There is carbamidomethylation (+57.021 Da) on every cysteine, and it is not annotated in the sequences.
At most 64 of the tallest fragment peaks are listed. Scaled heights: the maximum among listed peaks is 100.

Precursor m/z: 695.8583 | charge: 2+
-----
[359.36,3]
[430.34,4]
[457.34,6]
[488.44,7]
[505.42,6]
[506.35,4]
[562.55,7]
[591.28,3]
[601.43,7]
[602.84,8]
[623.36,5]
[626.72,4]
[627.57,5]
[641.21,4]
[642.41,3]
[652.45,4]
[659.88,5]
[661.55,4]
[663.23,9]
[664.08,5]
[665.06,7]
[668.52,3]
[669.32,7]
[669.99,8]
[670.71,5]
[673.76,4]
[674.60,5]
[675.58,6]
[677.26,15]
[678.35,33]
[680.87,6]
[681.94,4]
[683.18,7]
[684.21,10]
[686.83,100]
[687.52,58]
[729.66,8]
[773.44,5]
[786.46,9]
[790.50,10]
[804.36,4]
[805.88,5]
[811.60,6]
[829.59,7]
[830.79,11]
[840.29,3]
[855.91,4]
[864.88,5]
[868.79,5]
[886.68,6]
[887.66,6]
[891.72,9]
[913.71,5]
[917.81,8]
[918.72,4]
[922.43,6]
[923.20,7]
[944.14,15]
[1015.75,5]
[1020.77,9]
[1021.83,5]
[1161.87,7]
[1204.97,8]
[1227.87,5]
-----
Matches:
1. QTDESTQIEVLK	99%
Mass error: +2.4 ppm
Share of listed intensity explained: 33%
Bonds covered: 7 of 11
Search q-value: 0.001
Order not shown by the fragments: Q1-T2, D3-E4, V10-K12
Peak annotations: 359.36 y3, 457.34 b4-NH3, 488.44 y4, 686.83 precursor-H2O 2+, 729.66 y6, 773.44 b7-NH3, 790.50 b7, 830.79 y7, 886.68 b8-NH3, 917.81 y8, 918.72 y8 isotope, 1015.75 b9-NH3, 1161.87 y10, 1227.87 b11-NH3

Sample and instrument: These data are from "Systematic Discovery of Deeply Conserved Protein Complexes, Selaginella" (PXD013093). The sample originates from Selaginella moellendorffii. Sample conditions: run type: fraction series; material: green tissue; extract: native protein extract, size exclusion chromatography; fraction: SEC fraction 30. The digestion used trypsin. Instrument of acquisition: Orbitrap Fusion Lumos. MS2 resolution: low (0.5 m/z tolerance).